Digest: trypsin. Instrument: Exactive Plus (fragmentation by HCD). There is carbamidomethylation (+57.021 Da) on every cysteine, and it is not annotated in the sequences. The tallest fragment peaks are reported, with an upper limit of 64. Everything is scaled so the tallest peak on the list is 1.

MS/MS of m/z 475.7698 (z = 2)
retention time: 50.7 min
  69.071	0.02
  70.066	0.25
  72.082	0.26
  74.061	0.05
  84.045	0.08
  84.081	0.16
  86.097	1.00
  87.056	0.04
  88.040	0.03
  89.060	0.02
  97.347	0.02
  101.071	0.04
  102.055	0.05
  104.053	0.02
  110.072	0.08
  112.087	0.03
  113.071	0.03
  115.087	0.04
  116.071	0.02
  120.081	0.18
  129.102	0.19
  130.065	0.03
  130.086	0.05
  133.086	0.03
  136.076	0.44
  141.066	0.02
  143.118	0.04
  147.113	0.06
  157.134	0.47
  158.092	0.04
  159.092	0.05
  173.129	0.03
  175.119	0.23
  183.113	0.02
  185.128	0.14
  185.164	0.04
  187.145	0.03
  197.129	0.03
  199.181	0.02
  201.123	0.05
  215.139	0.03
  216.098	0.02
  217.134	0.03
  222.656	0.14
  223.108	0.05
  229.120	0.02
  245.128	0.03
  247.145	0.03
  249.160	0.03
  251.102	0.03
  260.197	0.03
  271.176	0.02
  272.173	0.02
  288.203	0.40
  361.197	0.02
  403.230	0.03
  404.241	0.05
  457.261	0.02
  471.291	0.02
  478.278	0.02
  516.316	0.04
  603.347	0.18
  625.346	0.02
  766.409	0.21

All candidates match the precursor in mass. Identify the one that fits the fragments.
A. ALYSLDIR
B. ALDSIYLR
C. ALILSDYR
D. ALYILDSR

A, namely ALYSLDIR.

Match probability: 99%
Marked peaks:
immonium L/I 86.097
immonium D 88.040
immonium R-NH3 112.087
immonium Y 136.076
a2 157.134
y1-NH3 158.092
int. SL-CO 173.129
y1 175.119
int. SL-H2O 183.113
b2 185.128
int. SL 201.123
int. YS-CO 223.108
int. LD 229.120
int. YS 251.102
y2-NH3 271.176
y2 288.203
y3 403.230
y4 516.316
y5 603.347
y6 766.409